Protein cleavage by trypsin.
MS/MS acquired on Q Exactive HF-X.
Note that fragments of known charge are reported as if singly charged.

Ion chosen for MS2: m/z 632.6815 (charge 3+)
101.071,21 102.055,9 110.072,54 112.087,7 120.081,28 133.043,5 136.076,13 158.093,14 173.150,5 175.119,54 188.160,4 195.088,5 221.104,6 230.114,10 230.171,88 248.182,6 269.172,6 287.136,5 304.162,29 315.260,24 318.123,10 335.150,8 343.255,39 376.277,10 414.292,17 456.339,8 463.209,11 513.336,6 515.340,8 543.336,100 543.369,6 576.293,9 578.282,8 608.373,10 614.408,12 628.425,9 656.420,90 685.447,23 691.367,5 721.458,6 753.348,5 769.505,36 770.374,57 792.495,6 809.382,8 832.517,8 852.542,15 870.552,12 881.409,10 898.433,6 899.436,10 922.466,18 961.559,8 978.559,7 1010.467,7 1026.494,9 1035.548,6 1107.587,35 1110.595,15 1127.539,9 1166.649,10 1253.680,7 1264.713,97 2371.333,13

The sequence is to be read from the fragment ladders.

Precursor (3+) at m/z 632.6815: neutral mass 1895.023 Da.

y series from the C-terminal end, starting value H2O + H+ (19.018):
y1 175.119: +156.101 = R
y2 335.150: +160.031 = C(+57.02)
y3 463.209: +128.059 = Q
y4 576.293: +113.084 = L/I
y6 770.374: +194.081 = a gap consistent with G + H
y7 898.433: +128.059 = Q
y8 1026.494: +128.061 = Q
y9 1127.539: +101.045 = T
Between the last y ion and the whole peptide (MH+): 768.49 = a gap of unknown composition

Stepping through the b ions from the N-terminus, beginning from a proton (1.007):
b1 343.255: +342.248 = L/I with the terminal +229.16
b2 414.292: +71.037 = A
b3 543.336: +129.044 = E
b4 656.420: +113.084 = L/I
b5 769.505: +113.085 = L/I
b6 870.552: +101.047 = T

These steps get as far as [+229.1629]-LAELLTQQ[gap 194.081]LQC[+57.0215]R, leaving the gaps open. Read L as L or I.

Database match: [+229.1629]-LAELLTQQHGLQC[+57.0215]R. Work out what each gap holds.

HG accounts for the 194.081 gap (calc. 194.080).
The peptide's calculated mass is 1895.025 Da.

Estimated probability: 99%
Labelled peaks: 101.07 -> imm Q, 102.06 -> imm E, 110.07 -> imm H, 112.09 -> imm R-NH3, 133.04 -> imm C(cam), 158.09 -> y1-NH3, 175.12 -> y1, 195.09 -> int HG, 230.11 -> int TQ, 230.17 -> cleaved tag, 315.26 -> a1, 318.12 -> y2-NH3, 335.15 -> y2, 343.26 -> b1, 414.29 -> b2, 463.21 -> y3, 515.34 -> a3, 543.34 -> b3, 576.29 -> y4, 628.43 -> a4, 656.42 -> b4, 753.35 -> y6-NH3, 769.51 -> b5, 770.37 -> y6, 852.54 -> b6-H2O, 870.55 -> b6, 881.41 -> y7-NH3, 898.43 -> y7, 1026.49 -> y8, 1127.54 -> y9